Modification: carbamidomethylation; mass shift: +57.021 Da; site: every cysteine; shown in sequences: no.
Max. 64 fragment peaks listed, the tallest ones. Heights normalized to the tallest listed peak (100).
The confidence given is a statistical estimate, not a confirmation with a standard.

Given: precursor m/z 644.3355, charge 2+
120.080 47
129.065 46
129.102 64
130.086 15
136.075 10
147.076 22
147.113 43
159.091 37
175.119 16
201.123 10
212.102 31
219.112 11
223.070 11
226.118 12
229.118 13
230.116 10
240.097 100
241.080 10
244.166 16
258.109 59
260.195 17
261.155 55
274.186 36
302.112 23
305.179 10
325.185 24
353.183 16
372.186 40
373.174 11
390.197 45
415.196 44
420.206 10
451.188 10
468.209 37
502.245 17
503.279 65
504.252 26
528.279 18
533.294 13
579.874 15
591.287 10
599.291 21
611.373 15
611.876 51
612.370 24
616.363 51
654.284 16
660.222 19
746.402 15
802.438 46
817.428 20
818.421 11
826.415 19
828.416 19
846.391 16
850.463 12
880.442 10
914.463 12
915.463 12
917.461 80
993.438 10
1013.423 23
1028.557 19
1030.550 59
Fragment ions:
* 129.102 = y1-18
* 130.086 = y1-17
* 147.113 = y1
* 159.091 = immonium W
* 201.123 = ID-28 internal
* 229.118 = ID internal
* 230.116 = a2
* 240.097 = b2-18
* 241.080 = b2-17
* 258.109 = b2
* 261.155 = y2
* 302.112 = DW internal
* 353.183 = b3-18
* 372.186 = y3-18
* 373.174 = y3-17
* 390.197 = y3
* 415.196 = IDW internal
* 468.209 = b4-18
* 503.279 = y4
* 528.279 = IDWL internal
* 616.363 = y5
* 654.284 = b5-18
* 802.438 = y6
* 880.442 = b7-18
* 917.461 = y7
* 1030.550 = y8
Suggested sequence: EQIDWLIENK - very strong
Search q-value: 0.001 | Protein match: Cullin-5 (cul-5, Q23639) | Protein's organism: Caenorhabditis elegans | Stretches of unproven order: E1-Q2

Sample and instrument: The sample was obtained from Caenorhabditis elegans. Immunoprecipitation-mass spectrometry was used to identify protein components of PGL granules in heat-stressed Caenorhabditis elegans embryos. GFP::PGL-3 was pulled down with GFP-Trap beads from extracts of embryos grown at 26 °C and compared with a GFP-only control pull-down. The sample: material: embryos; treatment: heat stress (26 °C); extract: GFP-Trap immunoprecipitation. Proteins were digested with trypsin. Which instrument and fragmentation? Orbitrap Exploris 480 and HCD.